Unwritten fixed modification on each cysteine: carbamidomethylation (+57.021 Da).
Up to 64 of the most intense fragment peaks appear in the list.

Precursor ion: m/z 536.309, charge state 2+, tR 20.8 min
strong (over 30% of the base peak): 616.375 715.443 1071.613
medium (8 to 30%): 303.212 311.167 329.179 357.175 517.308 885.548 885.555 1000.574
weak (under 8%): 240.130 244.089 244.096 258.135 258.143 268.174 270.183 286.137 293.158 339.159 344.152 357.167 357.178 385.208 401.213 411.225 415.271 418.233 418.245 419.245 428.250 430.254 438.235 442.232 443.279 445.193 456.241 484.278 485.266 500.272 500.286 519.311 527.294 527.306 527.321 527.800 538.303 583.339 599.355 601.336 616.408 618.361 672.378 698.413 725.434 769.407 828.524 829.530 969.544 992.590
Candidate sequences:
- ADGIVVVDKR, probability 0.99
PTMs: none | Calculated mass: 1070.6084 Da | Explained intensity: 79% | Cleavages seen: 8 of 9 | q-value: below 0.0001 | Order not shown by the fragments: K9-R10
What each peak is:
* 244.096 = b3
* 270.183 = internal GIV
* 286.137 = internal DGI
* 303.212 = y2
* 329.179 = a4
* 357.178 = b4
* 385.208 = internal DGIV
* 401.213 = y3-NH3
* 418.245 = y3
* 428.250 = a5
* 438.235 = b5-H2O
* 443.279 = y8²⁺
* 456.241 = b5
* 500.286 = y4-NH3
* 517.308 = y4
* 527.306 = p-H2O²⁺
* 527.800 = p-NH3²⁺
* 599.355 = y5-NH3
* 616.375 = y5
* 698.413 = y6-NH3
* 715.443 = y6
* 769.407 = b8
* 828.524 = y7
* 885.555 = y8
* 1000.574 = y9
* 1071.613 = p

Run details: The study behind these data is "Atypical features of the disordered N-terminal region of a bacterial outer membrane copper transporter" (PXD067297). Source organism: Caulobacter vibrioides NA1000. Sample conditions: strain: NA1000; medium: PYE. The peptides come from proteins digested with trypsin. Data acquired on timsTOF Pro.